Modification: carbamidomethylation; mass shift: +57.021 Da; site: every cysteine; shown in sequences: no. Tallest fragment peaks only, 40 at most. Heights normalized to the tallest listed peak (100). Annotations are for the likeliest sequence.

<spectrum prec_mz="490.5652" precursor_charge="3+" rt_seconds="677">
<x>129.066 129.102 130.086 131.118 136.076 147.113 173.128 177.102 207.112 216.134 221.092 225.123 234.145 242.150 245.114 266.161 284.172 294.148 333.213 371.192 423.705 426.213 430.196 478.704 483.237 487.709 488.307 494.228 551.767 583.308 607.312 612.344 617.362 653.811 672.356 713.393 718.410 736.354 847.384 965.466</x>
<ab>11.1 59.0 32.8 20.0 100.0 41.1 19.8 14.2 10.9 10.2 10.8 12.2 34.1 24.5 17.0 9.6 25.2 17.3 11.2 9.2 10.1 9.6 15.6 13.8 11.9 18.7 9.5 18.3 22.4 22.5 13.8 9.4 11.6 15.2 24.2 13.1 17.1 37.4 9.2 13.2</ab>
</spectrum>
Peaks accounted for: y1 +K at 147.113, y2 +S at 234.145, y3 +V at 333.213, y5 +SY at 583.308, y9 at 965.466, y9 2+ at 483.237, y10 2+ +H at 551.767, y12 2+ +GF at 653.811, b2 +YG at 221.092, b9 2+ at 487.709, y1-H2O at 129.102, y1-NH3 at 130.086, y2-H2O at 216.134, b9-H2O 2+ at 478.704, imm. Y at 136.076
Candidate peptides: {"YGFHGTSHSYVSK": "99%"}
PTMs: none | Theoretical neutral mass: 1468.6735 Da | Precursor mass error: +0.2 ppm | Share of listed intensity explained: 52% | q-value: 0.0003 | Residues the ladder does not order: G5-H8

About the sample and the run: Protease for the digest: trypsin. Fragmentation was carried out by HCD, with Orbitrap Fusion as the instrument.